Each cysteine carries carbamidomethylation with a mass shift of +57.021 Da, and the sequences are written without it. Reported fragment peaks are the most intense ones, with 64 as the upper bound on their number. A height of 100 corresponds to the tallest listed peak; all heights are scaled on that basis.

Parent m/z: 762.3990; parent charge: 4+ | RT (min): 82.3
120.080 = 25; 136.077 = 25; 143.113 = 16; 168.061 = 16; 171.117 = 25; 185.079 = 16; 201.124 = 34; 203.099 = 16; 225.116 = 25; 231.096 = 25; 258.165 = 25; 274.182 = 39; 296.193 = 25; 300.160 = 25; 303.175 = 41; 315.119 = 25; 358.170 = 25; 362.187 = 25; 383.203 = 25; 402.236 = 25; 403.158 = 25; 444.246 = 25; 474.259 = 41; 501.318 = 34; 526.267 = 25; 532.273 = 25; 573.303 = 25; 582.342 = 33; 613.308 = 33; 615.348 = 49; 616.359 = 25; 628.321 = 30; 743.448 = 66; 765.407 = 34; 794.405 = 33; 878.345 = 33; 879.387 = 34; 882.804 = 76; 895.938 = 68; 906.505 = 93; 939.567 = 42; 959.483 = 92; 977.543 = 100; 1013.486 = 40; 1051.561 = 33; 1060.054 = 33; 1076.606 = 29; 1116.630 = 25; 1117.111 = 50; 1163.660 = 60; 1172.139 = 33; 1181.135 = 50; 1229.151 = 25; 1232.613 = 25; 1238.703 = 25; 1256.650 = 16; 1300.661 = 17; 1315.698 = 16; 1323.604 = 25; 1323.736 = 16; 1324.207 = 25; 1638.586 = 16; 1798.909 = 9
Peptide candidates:
- AVTEGDIELSNEERNLLSVAYKNVVGAR | 90%
Matched intensity: 44%
Bond coverage: 14 of 27
Order not shown by the fragments: A1-V2, T3-E4, G5-I7, S10-L17, G26-R28
Peak assignments:
977.543  y9
906.505  y8
959.483  y26+++
882.804  y24+++
743.448  y7
1163.660  y11
1181.135  y21++
615.348  y6
303.175  y3
501.318  y5
1051.561  y19-NH3++
1060.054  y19++
1172.139  y21-H2O++
1076.606  y10
1116.630  y20++
402.236  y4
136.077  imm Y
231.096  int TE
1229.151  y22-NH3++
203.099  int TE-CO

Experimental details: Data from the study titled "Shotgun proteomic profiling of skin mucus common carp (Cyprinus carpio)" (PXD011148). Sampled organism(s): Cyprinus carpio. Mucus solubilized in urea/thiourea/CHAPS lysis buffer, sonicated; 1D SDS-PAGE, silver staining, in-gel trypsin digestion; nano-LC on a 25 cm PepMap C18 column, TripleTOF 5600+ with IDA library runs and SWATH quantification. Sample conditions: material: skin mucus; treatment: non-exposed control; group: non-exposed control. The peptides come from proteins digested with trypsin. Instrument of acquisition: TripleTOF 5600.